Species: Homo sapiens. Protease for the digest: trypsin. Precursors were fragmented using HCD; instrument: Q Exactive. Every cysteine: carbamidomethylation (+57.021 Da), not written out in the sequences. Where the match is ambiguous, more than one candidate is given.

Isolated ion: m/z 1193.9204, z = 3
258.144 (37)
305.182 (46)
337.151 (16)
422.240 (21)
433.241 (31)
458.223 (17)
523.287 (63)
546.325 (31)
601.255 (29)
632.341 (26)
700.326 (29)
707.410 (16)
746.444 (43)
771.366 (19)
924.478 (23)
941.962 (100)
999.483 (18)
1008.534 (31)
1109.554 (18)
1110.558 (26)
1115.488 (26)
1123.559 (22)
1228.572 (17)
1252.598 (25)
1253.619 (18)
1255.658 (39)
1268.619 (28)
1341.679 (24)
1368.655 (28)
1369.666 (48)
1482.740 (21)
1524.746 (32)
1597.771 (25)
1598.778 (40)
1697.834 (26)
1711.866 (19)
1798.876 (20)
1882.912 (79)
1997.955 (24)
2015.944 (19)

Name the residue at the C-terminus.
K, lysine.

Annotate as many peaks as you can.
ion	m/z
y3	305.182
y4	433.241
y5	546.325
y7	746.444
y9	1008.534
y10	1123.559
y11	1252.598
y14	1524.746
y17	1882.912
y17^2	941.962
y18	1997.955
y18^2	999.483
b5	601.255
b6	700.326
b7	771.366
b10	1115.488
b11	1228.572
b12	1341.679
b15	1697.834
y8-18^2	422.240
internal-KDDV	458.223

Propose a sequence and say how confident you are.
#1 NQKDDVAQTDLLQIDPNFGSKEDFDSLLQSAK, probability 0.99
Likely also present: GSLLGCSIDITSAADSEAITFQK (2+), giving b3 258.144, y4 523.287, y6 707.410, y10 1109.554, y13 1368.655